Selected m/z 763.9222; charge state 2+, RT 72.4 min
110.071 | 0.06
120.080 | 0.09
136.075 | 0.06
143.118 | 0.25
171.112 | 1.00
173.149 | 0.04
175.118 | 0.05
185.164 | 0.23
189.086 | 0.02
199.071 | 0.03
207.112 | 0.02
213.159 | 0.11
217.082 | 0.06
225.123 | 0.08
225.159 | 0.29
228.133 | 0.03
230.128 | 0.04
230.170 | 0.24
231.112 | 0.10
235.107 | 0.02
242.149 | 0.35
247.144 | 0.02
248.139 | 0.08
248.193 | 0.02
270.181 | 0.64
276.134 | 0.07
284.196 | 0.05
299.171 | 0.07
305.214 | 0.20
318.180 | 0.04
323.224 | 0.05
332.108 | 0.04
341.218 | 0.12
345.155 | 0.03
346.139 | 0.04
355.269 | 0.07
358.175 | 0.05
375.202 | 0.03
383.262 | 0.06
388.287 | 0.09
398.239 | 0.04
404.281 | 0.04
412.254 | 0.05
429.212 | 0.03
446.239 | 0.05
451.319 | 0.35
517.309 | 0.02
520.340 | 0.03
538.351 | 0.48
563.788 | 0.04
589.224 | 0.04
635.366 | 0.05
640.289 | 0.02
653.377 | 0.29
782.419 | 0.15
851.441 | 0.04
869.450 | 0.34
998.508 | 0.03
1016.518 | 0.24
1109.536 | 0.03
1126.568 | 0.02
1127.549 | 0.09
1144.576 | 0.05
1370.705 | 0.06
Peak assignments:
451.319 y1 +K[TMTpro]
538.351 y2 +S
653.377 y3 +D
782.419 y4 +E
869.450 y5 +S
1016.518 y6 +F
1144.576 y7 +Q
171.112 b2 +VA
270.181 b3 +V
383.262 b4 +I
520.340 y2-H2O
635.366 y3-H2O
851.441 y5-H2O
998.508 y6-H2O
1126.568 y7-H2O
1127.549 y7-NH3
563.788 y7-H2O^2
143.118 a2
355.269 a4
185.164 VI-CO internal
189.086 SE-CO internal
199.071 SE-H2O internal
207.112 FS-CO internal
213.159 VI internal
217.082 SE internal
235.107 FS internal
242.149 IQ internal
248.139 QF-CO internal
276.134 QF internal
284.196 AVI internal
332.108 SED internal
341.218 VIQ internal
412.254 AVIQ internal
120.080 imm(F)
305.214 cleaved tag
Call: VAVIQFSEDSK[TMTpro]
How sure: 99%
Modified residues: a TMTpro tag on K11
Molecular formula: C62[13C]7H112N14[15N]2O22
Precursor mass error: -0.9 ppm
Cleavages seen: 9 of 10
Order taken from the database: V1-A2

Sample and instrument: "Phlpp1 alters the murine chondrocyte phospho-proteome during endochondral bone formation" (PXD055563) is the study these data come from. Sample: Mus musculus. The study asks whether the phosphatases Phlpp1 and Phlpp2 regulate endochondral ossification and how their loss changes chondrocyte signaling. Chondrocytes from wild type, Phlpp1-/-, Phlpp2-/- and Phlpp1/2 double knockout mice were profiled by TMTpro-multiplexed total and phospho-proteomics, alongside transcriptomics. Conditions of this sample: material: chondrocytes; extract: total protein (unenriched); fraction: 10. Digested with trypsin. Acquisition instrument: Orbitrap Fusion Lumos.